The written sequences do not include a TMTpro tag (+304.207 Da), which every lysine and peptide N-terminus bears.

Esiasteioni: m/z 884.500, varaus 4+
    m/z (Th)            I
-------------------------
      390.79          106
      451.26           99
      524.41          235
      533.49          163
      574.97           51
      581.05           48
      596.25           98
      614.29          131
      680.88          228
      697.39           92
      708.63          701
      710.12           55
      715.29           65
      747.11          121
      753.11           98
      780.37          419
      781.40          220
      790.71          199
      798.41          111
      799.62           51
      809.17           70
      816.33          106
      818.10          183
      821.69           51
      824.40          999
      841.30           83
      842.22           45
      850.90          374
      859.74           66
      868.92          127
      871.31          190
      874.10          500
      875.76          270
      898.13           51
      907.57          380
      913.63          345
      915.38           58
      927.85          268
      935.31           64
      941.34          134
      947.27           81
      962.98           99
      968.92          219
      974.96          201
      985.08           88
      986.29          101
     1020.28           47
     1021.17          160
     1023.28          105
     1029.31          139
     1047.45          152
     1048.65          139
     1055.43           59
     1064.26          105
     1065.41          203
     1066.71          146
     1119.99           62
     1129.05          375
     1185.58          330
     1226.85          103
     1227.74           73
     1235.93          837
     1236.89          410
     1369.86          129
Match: no reliable match
Measured neutral mass: 3533.971 Da

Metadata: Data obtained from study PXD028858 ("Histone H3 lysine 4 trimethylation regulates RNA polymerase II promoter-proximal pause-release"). Sample species: Mus musculus. Sample details: strain: E14 embryonic stem cells, DPY30-mAID; material: cells; extract: immunoprecipitate; mixed conditions: vehicle (DMSO) 0 h and auxin 8 h; anti-RNA polymerase II and IgG control pull-downs. The sample was digested using trypsin. The spectra come from Orbitrap Fusion Lumos, and fragmentation was by CID. Low-resolution MS/MS; allow 0.5 m/z on fragment masses.